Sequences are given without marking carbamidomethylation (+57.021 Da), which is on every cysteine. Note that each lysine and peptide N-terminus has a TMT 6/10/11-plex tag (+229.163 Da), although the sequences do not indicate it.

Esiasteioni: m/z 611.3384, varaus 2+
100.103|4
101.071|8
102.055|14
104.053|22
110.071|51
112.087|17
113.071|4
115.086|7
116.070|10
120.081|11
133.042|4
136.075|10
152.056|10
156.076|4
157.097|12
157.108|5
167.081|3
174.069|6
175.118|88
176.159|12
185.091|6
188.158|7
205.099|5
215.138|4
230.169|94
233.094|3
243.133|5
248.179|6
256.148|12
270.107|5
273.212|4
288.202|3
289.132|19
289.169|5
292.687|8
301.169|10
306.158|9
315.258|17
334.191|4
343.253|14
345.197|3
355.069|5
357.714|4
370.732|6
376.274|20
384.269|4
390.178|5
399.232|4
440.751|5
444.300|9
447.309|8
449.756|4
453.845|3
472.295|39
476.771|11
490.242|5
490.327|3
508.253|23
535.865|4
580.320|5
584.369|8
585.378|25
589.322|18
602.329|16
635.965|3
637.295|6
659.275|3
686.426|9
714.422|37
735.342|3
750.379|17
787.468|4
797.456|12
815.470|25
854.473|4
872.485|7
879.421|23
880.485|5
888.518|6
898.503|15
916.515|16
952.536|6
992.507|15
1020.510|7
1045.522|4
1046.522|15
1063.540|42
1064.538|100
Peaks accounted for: 175.118 [y1] | 306.158 [y2] | 508.253 [y4] | 637.295 [y5] | 750.379 [y6] | 879.421 [y7] | 343.253 [b1] | 472.295 [b2] | 585.378 [b3] | 714.422 [b4] | 815.470 [b5] | 916.515 [b6] | 157.108 [y1-H2O] | 289.132 [y2-NH3] | 390.178 [y3-NH3] | 490.242 [y4-H2O] | 797.456 [b5-H2O] | 898.503 [b6-H2O] | 315.258 [a1] | 444.300 [a2] | 686.426 [a4] | 787.468 [a5] | 888.518 [a6] | 602.329 [precursor-H2O^2] | 102.055 [imm(E)] | 104.053 [imm(M)] | 112.087 [imm(R-NH3)] | 230.169 [intact tag]
Candidates, best first:
* LELETTMR	0.99
PTMs: only the fixed ones
Monoisotopic mass: 1220.6638 Da
Intensity explained: 51%
Protein: Uncharacterized protein (NEMVEDRAFT_v1g171940, A7SLQ1)
Location: 378-385
Neutral mass: 1220.662 Da
Residues whose order the peaks leave open: none

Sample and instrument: This sample is of Nematostella vectensis origin. Sample conditions: material: decellularized mesoglea (extracellular matrix). Digestion: trypsin. Acquisition was done on Q Exactive.